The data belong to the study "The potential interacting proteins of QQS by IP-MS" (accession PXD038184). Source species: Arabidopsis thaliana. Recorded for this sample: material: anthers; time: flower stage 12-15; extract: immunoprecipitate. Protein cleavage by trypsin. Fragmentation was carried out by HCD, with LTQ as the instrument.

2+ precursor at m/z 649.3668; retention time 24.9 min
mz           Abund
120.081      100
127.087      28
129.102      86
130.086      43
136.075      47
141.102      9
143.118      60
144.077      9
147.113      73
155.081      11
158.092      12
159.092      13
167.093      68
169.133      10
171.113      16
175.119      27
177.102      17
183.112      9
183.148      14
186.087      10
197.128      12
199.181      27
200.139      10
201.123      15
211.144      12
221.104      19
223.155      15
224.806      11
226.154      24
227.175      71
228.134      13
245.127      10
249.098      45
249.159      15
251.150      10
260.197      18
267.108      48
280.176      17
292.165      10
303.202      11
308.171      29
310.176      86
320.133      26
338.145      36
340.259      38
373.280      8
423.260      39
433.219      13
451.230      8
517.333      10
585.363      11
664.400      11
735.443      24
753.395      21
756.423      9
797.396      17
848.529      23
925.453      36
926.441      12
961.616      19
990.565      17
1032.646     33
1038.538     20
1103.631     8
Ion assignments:
ion	m/z
imm F	120.081
y1-H2O	129.102
y1	147.113
a1	167.093
y1-NH3	130.086
b7	925.453
b2	308.171
b8	1038.538
y2	260.197
y8	990.565
a2	280.176
b6	797.396
y9	1103.631
y3	373.280
Peptide call: H[+57.0215]LNLDFQLIK
Conf.: more likely than not, 75%
Other candidates: [+57.0215]-HLNLDFQLIK [less likely, 15%]
The doubt is over which residue is modified.